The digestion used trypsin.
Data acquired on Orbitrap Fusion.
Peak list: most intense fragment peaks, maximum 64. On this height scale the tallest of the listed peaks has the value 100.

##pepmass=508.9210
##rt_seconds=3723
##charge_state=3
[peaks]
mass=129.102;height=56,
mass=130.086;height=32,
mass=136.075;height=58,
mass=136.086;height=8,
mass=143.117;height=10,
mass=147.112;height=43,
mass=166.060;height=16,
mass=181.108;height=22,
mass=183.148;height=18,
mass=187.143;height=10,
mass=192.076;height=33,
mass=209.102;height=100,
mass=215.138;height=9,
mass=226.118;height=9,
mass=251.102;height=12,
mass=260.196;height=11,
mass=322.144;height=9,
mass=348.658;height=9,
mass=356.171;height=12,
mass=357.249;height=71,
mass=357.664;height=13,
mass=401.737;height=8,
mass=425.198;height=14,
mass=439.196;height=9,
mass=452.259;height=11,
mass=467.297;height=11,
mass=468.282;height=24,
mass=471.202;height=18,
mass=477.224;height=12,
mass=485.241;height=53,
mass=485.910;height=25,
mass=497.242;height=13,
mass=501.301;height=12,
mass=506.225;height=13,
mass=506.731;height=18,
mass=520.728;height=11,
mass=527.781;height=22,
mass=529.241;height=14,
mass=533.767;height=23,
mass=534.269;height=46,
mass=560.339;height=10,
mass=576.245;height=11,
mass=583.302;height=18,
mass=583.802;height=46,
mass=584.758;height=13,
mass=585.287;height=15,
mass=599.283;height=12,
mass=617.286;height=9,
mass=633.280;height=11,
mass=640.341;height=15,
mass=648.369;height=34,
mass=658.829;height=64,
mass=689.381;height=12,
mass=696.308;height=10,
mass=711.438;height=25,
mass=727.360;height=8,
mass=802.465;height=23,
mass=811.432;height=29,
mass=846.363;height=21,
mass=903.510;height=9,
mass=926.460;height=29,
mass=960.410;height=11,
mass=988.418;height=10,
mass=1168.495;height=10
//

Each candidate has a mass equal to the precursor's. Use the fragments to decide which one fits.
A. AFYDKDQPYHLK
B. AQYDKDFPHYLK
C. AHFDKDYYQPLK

The answer is AHFDKDYYQPLK, option C.

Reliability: secure
Identified fragments: 129.102 is y1-H2O, 130.086 is y1-NH3, 136.075 is Y immonium, 147.112 is y1, 181.108 is a2, 209.102 is b2, 226.118 is int(QP), 260.196 is y2, 348.658 is b6-H2O(2+), 356.171 is b3, 357.249 is y3, 357.664 is b6(2+), 439.196 is b7(2+), 467.297 is y4-H2O, 468.282 is y4-NH3, 471.202 is b4, 485.241 is y11(3+), 506.225 is int(FDKD), 520.728 is b8(2+), 527.781 is y8(2+), 576.245 is b9-NH3(2+), 584.758 is b9(2+), 585.287 is y9(2+), 633.280 is b10(2+), 648.369 is y5, 658.829 is y10(2+), 696.308 is b6-H2O, 727.360 is y11(2+), 811.432 is y6, 926.460 is y7, 1168.495 is b9